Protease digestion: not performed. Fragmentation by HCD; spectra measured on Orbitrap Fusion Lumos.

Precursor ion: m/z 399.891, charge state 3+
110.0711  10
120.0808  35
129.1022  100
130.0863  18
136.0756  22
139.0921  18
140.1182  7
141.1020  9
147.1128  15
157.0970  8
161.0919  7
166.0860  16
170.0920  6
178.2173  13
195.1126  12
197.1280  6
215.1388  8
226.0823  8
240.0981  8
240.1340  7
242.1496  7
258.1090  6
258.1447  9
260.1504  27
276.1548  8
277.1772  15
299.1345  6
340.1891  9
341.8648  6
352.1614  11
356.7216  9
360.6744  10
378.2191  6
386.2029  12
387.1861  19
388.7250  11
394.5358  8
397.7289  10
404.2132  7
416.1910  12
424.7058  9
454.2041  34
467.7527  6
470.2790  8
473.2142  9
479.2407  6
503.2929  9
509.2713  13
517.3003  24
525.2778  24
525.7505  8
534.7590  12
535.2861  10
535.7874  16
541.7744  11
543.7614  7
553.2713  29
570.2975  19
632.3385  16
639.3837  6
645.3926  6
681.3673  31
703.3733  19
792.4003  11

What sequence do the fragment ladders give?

The precursor sits at m/z 399.891 with charge 3+, so the neutral mass is 1196.651 Da.

y ions: C-terminus first, starting mass water plus a proton (19.018):
y1 147.1128: +128.0950 = K
y2 276.1548: +129.0420 = E
y3 404.2132: +128.0584 = Q
y4 517.3003: +113.0871 = L/I
y5 645.3926: +128.0923 = K
MH+ - last y ion: 552.27 = a gap of unknown composition

b ladder, starting at 1.007 for a proton, read from the N-terminus:
b? 454.2041: +453.1968 = a gap of unknown composition
b? 553.2713: +99.0672 = V
b? 681.3673: +128.0960 = K

What the steps support is [453.1968 Da]VKLQEK; they leave the rest open. I and L are not distinguished.

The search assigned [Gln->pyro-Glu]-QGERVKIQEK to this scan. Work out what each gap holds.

453.1968 = [Gln->pyro-Glu]-QGER (calculated 453.197)
Total: 1196.651 Da calculated, 1196.651 Da from the precursor.

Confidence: very strong
Peak labels: y1-H2O (129.1022), y1-NH3 (130.0863), y1 (147.1128), y2-H2O (258.1447), y2 (276.1548), y3-H2O (386.2029), y3-NH3 (387.1861), b7-H2O(2+) (388.7250), b7(2+) (397.7289), y3 (404.2132), b4 (454.2041), y4 (517.3003), a5 (525.2778), b5 (553.2713), y5 (645.3926), b6 (681.3673)